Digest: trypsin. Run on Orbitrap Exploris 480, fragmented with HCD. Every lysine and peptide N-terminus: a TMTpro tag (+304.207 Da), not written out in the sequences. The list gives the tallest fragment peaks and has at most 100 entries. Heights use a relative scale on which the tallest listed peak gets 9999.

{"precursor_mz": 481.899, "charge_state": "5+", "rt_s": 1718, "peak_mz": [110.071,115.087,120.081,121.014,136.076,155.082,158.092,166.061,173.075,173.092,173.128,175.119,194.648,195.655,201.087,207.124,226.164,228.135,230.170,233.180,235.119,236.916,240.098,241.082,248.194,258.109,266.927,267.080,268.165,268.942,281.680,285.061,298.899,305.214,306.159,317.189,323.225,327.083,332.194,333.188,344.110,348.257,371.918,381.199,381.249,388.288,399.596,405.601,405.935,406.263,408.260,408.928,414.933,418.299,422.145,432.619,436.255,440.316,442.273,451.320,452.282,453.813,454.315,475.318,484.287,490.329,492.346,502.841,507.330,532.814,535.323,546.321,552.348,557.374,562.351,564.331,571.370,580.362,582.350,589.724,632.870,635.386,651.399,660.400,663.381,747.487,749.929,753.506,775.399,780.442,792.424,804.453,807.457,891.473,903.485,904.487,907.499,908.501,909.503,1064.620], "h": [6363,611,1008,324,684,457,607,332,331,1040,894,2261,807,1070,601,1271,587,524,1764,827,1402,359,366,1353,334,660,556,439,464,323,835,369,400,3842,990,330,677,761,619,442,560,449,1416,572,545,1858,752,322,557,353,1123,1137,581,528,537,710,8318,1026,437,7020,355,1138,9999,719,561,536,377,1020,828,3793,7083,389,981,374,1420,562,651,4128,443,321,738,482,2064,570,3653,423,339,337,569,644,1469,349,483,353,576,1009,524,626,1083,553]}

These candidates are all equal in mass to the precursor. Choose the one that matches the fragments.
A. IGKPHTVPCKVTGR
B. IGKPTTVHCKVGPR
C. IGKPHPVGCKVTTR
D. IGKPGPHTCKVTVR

Select A (IGKPHTVPCKVTGR). Matched fragment ions of the b and y series: 15 for A, 6 for B, 9 for C and 7 for D.

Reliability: high, 99%
Annotated peaks: 175.12 -> y1, 333.19 -> y3, 484.29 -> y6++, 1064.62 -> y7, 532.81 -> y7++, 582.35 -> y8++, 632.87 -> y9++, 749.93 -> y11++, 418.30 -> b1, 475.32 -> b2, 454.32 -> b3++, 502.84 -> b4++, 571.37 -> b5++, 381.25 -> b5+++, 414.93 -> b6+++, 158.09 -> y1-NH3, 635.39 -> internal-CKV, 110.07 -> immonium H, 305.21 -> intact tag